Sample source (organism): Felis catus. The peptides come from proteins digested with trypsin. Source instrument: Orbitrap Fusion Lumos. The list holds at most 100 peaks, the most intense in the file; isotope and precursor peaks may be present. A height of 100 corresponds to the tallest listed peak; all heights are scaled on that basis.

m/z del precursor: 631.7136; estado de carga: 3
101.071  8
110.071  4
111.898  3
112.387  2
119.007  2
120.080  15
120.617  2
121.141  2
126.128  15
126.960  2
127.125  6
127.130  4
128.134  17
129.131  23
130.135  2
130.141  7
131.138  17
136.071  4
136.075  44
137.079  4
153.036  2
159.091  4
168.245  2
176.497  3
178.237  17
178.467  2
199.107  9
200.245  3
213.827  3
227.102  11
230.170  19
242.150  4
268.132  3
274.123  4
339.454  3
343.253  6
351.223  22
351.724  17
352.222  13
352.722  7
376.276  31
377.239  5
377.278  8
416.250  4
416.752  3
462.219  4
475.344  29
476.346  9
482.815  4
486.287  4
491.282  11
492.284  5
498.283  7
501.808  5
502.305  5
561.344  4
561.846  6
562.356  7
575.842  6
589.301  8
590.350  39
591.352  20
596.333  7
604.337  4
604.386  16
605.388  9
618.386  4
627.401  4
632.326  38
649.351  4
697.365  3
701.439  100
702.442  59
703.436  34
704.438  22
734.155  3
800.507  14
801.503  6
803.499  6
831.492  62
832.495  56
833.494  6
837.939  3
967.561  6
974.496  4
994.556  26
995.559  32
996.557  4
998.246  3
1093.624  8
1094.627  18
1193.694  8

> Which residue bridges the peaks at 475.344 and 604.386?
Observed 129.042, residue mass 129.043, matched to glutamate (E).

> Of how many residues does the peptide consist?
12 residues.

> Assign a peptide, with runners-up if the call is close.
1. [+229.1629]-FNVLQYVVPEVK[+229.1629]	very strong

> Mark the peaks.
y4 (701.439) | b5 (831.492) | y4 M+1 (702.442) | b5 M+1 (832.495) | imm Y (136.075) | b3 (590.350) | b4 (703.436) | y1 (376.276) | y2 (475.344) | b6 (994.556) | tag reporter (129.131) | y4++ (351.223) | b4 M+1 (704.438) | b3 M+1 (591.352) | whole tag (230.170) | tag reporter (131.138) | y4++ M+1 (351.724) | tag reporter (128.134) | y3 (604.386) | imm F (120.080) | tag reporter (126.128) | y5 (800.507) | b2 (491.282) | internal PE (227.102) | internal PE-CO (199.107) | y2 M+1 (476.346) | y3 M+1 (605.388) | b7 (1093.624) | imm Q (101.071) | y1 M+1 (377.278) | tag reporter (130.141) | a3 (562.356) | tag reporter (127.125) | a5 (803.499) | y5 M+1 (801.503) | b5 M+2 (833.494) | b1 (377.239) | b2 M+1 (492.284) | imm Y M+1 (137.079) | internal LQ (242.150) | tag reporter (127.130) | tag reporter (130.135)

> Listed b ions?
b1, b2, b3, b4, b5, b6 and b7.